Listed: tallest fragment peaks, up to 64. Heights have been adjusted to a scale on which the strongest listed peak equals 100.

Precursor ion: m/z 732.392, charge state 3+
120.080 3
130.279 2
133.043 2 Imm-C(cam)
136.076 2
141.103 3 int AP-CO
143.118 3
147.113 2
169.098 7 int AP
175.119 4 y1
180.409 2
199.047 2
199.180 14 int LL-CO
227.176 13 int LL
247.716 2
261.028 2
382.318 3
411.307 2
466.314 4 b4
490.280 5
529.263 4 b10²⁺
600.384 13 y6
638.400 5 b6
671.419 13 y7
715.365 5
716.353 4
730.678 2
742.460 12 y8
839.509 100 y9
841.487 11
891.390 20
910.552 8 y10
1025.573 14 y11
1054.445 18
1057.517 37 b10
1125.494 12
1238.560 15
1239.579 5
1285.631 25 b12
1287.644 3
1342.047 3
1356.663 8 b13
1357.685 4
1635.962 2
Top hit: RPLVATSDC[+57.0215]GLDAPAAGALLAR
Confidence: 90%
Molecular formula: C93H159N29O30S | Calculated monoisotopic mass: 2194.1528 Da | Intensity explained: 68% | Bonds covered: 10 of 21 | Measured neutral mass: 2194.154 Da | Order taken from the database: R1-V4, A5-T6, S7-G10, G17-A21

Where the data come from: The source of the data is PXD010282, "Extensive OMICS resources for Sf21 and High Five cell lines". The study covers Spodoptera frugiperda and Trichoplusia ni. Experimental condition: strain: High Five; material: cells; extract: tryptic peptides, high pH reversed-phase prefractionated; method: MaxQuant Andromeda peak list, HCD FTMS. Digestion was done with trypsin. Multiply charged fragments may be listed at their singly charged m/z, since the data were charge-deconvoluted.